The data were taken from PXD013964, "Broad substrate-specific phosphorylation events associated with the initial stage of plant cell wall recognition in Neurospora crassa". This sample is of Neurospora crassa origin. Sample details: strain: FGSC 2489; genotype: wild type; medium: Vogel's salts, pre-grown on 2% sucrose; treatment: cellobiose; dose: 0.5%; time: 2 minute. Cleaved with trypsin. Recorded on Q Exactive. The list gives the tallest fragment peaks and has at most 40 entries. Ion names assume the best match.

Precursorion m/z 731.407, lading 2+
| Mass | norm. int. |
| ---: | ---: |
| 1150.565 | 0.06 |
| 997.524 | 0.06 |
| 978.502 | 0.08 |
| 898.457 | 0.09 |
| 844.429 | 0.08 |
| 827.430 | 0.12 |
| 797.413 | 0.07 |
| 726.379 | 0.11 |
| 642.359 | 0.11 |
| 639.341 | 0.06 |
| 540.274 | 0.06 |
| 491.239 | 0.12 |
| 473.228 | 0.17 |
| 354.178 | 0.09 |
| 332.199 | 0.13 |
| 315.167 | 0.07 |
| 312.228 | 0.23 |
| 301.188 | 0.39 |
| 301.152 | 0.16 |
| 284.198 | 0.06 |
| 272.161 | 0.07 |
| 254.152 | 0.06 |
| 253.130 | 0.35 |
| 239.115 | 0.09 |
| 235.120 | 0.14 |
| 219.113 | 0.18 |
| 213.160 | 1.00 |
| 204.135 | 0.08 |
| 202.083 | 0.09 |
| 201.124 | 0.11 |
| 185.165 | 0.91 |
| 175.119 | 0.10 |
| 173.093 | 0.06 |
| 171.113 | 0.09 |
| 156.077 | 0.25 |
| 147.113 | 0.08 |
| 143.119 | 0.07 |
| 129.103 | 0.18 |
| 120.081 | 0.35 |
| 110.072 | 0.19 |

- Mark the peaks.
  110.072,imm(H)
143.119,int. VA-CO
156.077,y1
171.113,int. VA
173.093,int. AT
185.165,a2
201.124,int. SL
213.160,b2
235.120,y2-H2O
239.115,int. HT
253.130,y2
254.152,int. VAT-H2O
272.161,int. VAT
284.198,int. IVA
312.228,b3
354.178,y3
473.228,y4-H2O
491.239,y4
540.274,y10++
978.502,y9

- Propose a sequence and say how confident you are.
  VIVATSSSLIHTPH, 99%

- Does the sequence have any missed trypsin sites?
  No missed cleavages.